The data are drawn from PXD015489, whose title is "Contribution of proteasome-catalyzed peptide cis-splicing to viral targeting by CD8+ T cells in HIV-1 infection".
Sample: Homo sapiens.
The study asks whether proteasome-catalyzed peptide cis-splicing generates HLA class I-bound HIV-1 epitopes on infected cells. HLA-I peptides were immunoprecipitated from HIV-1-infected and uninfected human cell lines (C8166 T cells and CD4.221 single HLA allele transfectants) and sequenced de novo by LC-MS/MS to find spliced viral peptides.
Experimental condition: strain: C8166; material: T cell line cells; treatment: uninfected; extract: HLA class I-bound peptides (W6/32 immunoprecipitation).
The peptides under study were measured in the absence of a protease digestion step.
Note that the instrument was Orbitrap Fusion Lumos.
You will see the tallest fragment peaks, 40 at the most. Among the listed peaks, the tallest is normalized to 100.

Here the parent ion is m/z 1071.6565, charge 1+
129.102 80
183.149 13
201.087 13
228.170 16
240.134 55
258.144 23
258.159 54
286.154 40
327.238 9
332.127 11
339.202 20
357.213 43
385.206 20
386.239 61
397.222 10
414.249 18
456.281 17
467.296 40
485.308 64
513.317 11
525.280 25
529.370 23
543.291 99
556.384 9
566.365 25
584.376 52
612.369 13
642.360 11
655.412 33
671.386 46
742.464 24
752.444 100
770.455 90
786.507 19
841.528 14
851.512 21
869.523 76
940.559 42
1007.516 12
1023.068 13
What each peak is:
529.37 → y(5)
786.51 → y(7)
286.15 → b(2)
414.25 → b(3)
543.29 → b(4)
671.39 → b(5)
770.46 → b(6)
869.52 → b(7)
940.56 → b(8)
525.28 → b(4)-H2O
752.44 → b(6)-H2O
851.51 → b(7)-H2O
258.16 → a(2)
742.46 → a(6)
841.53 → a(7)
228.17 → int(VK)
240.13 → int(KE-H2O)
258.14 → int(KE)
327.24 → int(KVV)
339.20 → int(VKE-H2O)
357.21 → int(VKE)
386.24 → int(KEK)
456.28 → int(EKVV)
485.31 → int(VKEK)
Putative peptide: WVKEKVVAL
Confidence: near certain, 99%
Other possibilities: none close
Modifications: none; Elemental formula: C52H86N12O12; Cleavages seen: 7 of 8; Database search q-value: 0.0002; Taxon: Homo sapiens